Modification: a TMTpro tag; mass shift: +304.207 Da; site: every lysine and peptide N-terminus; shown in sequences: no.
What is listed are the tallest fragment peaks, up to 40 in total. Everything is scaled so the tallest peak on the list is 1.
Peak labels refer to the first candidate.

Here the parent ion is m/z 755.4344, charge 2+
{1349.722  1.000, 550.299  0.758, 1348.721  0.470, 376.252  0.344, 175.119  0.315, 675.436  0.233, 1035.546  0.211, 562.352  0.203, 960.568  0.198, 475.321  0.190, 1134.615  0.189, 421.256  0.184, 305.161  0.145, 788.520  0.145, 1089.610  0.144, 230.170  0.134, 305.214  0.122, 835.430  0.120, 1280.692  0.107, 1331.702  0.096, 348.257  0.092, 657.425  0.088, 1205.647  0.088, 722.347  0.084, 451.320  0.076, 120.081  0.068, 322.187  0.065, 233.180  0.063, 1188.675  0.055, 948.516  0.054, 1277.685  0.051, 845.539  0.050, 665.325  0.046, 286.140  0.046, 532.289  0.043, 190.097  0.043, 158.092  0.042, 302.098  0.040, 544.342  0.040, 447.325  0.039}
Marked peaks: y1 175.119, y2 322.187, y3 421.256, y4 550.299, y5 665.325, y6 722.347, y7 835.430, y8 948.516, y9 1035.546, y10 1134.615, b1 376.252, b2 475.321, b3 562.352, b4 675.436, b5 788.520, b6 845.539, b7 960.568, b8 1089.610, b9 1188.675, y1-NH3 158.092, y2-NH3 305.161, y4-H2O 532.289, b3-H2O 544.342, b4-H2O 657.425, a1 348.257, a2 447.325, int(LGD) 286.140, int(GDE) 302.098, Imm-F 120.081, tag ion 305.214
First choice: AVSILGDEVFR (0.99)
Calculated mass: 1508.8523 Da
Intensity explained: 67%
From protein: Intermembrane lipid transfer protein VPS13C (Vps13c, Q8BX70)
Position in protein: 1658-1668
Neutral mass: 1508.854 Da

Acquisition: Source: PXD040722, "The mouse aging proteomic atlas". Sampled organism(s): Mus musculus. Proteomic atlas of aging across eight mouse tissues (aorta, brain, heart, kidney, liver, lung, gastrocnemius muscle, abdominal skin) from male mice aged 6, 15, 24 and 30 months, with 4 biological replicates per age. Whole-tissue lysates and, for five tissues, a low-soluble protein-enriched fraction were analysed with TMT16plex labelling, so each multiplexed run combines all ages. Conditions of this sample: strain: C57BL/6J; genotype: wild type; mixed in run: ages 6, 15, 24 and 30 months. Proteolysis was carried out with trypsin. Mass spectrometer: Orbitrap Fusion Lumos.